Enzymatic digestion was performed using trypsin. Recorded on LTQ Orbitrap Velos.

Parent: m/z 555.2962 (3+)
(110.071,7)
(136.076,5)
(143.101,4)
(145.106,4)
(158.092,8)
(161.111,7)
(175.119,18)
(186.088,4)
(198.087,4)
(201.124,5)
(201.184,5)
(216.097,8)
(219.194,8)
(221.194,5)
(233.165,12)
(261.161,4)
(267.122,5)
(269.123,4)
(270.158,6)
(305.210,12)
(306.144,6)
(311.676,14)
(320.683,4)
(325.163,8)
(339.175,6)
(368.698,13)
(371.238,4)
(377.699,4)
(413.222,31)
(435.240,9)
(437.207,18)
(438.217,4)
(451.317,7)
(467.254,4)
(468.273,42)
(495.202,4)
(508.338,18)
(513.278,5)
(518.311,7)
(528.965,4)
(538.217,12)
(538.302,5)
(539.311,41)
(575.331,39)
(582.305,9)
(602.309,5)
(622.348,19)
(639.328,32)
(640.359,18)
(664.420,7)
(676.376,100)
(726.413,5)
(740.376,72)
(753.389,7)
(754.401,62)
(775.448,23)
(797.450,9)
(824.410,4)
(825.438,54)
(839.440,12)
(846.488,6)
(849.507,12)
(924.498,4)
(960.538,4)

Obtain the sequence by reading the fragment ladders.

The precursor m/z of 555.2962 at charge 3+ translates to a neutral mass of 1662.867 Da.

The y ladder begins at 19.018 (water plus a proton) and is read from the C-terminus:
y1 175.119: +156.101 = R
y3 435.240: +260.121 = possibly L/I + M(+15.99), or P + Y (order not shown)
y4 582.305: +147.065 = F
y5 639.328: +57.023 = G
y6 740.376: +101.048 = T
y7 839.440: +99.064 = V
Spacing between the final y ion and MH+: 824.43 = a gap (residues unknown)

b ladder as read from the N-terminus, with a proton (1.007) as the base:
b1 468.273: +467.266 = Y with the terminal +304.21
b2 539.311: +71.038 = A
b3 640.359: +101.048 = T
b4 754.401: +114.042 = N
b5 825.438: +71.037 = A
b6 924.498: +99.060 = V

Combined: [+304.2054]-YATNAVTGF[260.121 Da]R. These steps give only the mass of each gap.

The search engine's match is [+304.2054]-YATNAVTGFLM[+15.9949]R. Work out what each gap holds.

The gap of 260.121 is LM[+15.9949], calculated 260.119.
Calculated mass 1662.871 Da; observed 1662.867 Da.

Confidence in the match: confident
Peaks accounted for:
immonium Y 136.076
y1-NH3 158.092
y1 175.119
internal-NA 186.088
internal-TN-H2O 198.087
internal-VT 201.124
internal-TN 216.097
internal-FL-CO 233.165
internal-FL 261.161
intact tag 305.210
internal-TGF 306.144
y3-CH4SO 371.238
y3 435.240
b1 468.273
b2 539.311
y5-CH4SO 575.331
y4 582.305
b3-H2O 622.348
y5 639.328
b3 640.359
y6-CH4SO 676.376
y6 740.376
b4 754.401
y7-CH4SO 775.448
b5 825.438
y7 839.440
b6 924.498